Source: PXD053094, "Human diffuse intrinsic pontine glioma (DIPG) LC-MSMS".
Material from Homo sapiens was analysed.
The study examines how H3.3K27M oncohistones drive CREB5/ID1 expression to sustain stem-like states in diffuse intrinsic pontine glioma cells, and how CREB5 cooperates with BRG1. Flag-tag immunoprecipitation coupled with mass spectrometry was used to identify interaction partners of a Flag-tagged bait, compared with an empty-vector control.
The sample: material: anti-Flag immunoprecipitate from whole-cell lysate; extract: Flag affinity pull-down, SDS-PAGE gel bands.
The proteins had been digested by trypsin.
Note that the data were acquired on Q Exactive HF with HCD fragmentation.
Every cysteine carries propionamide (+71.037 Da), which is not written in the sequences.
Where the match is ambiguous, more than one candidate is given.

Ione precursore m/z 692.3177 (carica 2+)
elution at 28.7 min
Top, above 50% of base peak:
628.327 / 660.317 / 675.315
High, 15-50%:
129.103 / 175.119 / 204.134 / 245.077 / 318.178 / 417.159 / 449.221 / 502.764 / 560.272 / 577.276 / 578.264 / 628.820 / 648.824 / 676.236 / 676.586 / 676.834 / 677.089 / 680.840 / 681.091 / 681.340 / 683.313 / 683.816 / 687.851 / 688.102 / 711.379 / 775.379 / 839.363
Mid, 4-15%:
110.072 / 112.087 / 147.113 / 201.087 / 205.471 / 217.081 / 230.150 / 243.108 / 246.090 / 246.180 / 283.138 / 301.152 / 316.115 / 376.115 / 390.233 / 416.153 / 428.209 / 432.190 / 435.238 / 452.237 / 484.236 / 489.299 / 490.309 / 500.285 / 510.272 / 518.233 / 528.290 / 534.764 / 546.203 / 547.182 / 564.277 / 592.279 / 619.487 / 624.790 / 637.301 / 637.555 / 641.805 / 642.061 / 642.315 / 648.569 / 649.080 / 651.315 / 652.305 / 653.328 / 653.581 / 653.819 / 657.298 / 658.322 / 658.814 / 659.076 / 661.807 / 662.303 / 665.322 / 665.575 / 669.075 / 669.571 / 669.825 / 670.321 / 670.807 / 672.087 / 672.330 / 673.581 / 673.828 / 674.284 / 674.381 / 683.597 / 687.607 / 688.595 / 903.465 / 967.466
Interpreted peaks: 112.087 is imm R-17 | 175.119 is y1 | 201.087 is b2 | 316.115 is b3 | 417.159 is b4 | 435.238 is y3 | 452.237 is y7-64^2 | 484.236 is y7^2 | 500.285 is y4-64 | 502.764 is y8-64^2 | 534.764 is y8^2 | 564.277 is y4 | 592.279 is y9^2 | 660.317 is prec-64^2 | 674.284 is b6-18 | 675.315 is y5-17 | 683.313 is prec-18^2 | 683.816 is prec-17^2 | 775.379 is y6-64 | 839.363 is y6 | 903.465 is y7-64 | 967.466 is y7
Top candidate: AEDTKM(ox)QEIM(ox)R (prob. 0.99)
Modifications: oxidation on M6 and oxidation on M10 | Precursor mass error: +2.8 ppm | Share of listed intensity explained: 30% | Bonds covered: 7 of 10 | Protein: Inositol 1,4,5-trisphosphate-gated calcium channel ITPR1 (ITPR1, Q14643) | Protein positions: 1235-1245 | Protein's organism: Homo sapiens | Residues the ladder does not order: A1-E2, M6-Q7, I9-M10